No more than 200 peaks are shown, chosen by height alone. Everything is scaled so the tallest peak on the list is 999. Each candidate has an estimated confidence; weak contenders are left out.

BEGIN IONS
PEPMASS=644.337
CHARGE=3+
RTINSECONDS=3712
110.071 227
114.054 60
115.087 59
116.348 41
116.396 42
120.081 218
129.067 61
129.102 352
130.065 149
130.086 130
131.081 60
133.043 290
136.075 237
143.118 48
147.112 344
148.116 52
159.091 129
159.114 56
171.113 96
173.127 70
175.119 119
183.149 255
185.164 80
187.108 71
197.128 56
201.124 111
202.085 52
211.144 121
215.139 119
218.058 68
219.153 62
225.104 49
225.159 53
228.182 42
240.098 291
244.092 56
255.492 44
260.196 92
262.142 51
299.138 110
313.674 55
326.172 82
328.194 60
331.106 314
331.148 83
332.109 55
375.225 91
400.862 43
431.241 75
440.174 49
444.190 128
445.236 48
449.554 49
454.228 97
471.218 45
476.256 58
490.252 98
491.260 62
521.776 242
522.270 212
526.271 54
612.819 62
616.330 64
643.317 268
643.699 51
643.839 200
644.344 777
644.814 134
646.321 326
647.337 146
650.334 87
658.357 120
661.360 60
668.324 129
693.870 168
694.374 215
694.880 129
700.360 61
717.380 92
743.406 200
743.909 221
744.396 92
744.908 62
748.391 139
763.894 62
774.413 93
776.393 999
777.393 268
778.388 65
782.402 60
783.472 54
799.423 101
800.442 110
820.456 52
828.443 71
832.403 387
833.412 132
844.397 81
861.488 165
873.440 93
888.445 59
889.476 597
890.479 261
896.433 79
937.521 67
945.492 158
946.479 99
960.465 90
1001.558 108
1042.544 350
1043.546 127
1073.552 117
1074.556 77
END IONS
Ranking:
1. TFRIEEIPLDQVDIDK, probability 90%
Share of listed intensity explained: 42%
Cleavages seen: 10 of 15
Residues whose order the peaks leave open: T1-R3, I4-E6, Q11-V12
Fragment ions: 120.081 -> immonium F | 129.102 -> y1-H2O | 130.086 -> y1-NH3 | 147.112 -> y1 | 148.116 -> y1 M+1 | 262.142 -> y2 | 326.172 -> PLD internal | 375.225 -> y3 | 445.236 -> b7^2 | 454.228 -> PLDQ internal | 490.252 -> y4 | 491.260 -> y4 M+1 | 521.776 -> y9^2 | 644.344 -> precursor^3 | 668.324 -> PLDQVD internal | 700.360 -> y6-NH3 | 717.380 -> y6 | 763.894 -> y13^2 | 776.393 -> b6 | 777.393 -> b6 M+1 | 832.403 -> y7 | 833.412 -> y7 M+1 | 861.488 -> a7 | 889.476 -> b7 | 890.479 -> b7 M+1 | 945.492 -> y8 | 1042.544 -> y9 | 1043.546 -> y9 M+1

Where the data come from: Organisms in this study: Homo sapiens and Mus musculus. Conditions of this sample: strain: C57BL/6; material: cerebellum; genotype: wild type; extract: whole tissue lysate (8 M urea); method: Orbitrap Exploris 480. The digestion used trypsin. The technique used to fragment the peptides was HCD.